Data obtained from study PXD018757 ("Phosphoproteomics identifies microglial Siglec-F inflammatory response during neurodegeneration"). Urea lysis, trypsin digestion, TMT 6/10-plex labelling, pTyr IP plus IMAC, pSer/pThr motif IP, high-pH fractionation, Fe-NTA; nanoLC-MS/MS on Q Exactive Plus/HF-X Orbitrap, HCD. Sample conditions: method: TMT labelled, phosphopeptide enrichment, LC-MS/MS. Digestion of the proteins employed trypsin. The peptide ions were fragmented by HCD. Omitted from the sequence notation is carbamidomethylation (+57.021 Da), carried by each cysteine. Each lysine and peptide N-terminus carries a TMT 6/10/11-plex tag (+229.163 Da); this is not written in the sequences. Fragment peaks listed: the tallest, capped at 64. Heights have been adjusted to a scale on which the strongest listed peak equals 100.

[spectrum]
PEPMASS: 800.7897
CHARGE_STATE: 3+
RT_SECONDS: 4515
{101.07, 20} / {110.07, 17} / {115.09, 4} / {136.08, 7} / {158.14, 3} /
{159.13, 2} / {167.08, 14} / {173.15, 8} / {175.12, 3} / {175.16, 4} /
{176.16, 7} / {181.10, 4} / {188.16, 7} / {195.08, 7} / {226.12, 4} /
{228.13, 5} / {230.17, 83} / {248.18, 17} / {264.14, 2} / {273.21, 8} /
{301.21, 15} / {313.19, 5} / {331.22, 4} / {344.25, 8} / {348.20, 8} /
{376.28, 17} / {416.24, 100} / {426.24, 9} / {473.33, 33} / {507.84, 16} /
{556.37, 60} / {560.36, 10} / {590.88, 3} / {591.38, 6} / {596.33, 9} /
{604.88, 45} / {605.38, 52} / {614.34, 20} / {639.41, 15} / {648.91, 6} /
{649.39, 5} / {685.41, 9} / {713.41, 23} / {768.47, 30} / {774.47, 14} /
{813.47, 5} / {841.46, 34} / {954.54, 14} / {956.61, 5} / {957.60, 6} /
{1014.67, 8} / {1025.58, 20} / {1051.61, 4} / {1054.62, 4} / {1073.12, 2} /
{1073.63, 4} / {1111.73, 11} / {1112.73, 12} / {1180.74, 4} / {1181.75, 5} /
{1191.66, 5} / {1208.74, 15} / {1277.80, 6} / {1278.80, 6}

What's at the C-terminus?
Residue: lysine (K).

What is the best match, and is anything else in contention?
ADPTVQLAPS[+79.9663]PPKSPK
Match confidence: 99%

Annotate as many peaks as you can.
376.28 y1; 473.33 y2; 560.36 y3; 1014.67 y5; 507.84 y5^2+; 1111.73 y6; 556.37 y6^2+; 301.21 b1; 416.24 b2; 614.34 b4; 713.41 b5; 841.46 b6; 1025.58 b8; 1180.74 y7-H3PO4; 590.88 y7-H3PO4^2+; 1277.80 y8-H3PO4; 639.41 y8-H3PO4^2+; 596.33 b4-H2O; 1191.66 b10-H3PO4; 273.21 a1; 685.41 a5; 813.47 a6; 228.13 internal VQ; 313.19 internal QLA; 426.24 internal PTVQ; 101.07 Q immonium; 230.17 tag ion; 1112.73 y6 isotope; 1181.75 y7-H3PO4 isotope; 1278.80 y8-H3PO4 isotope

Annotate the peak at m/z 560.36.
The ion y3 accounts for m/z 560.36: the last 3 residues (SPK), charge 1+.

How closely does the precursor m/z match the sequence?
The deviation from the calculated m/z of 800.7884 is +1.6 ppm.

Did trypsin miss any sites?
1 skipped, after K13.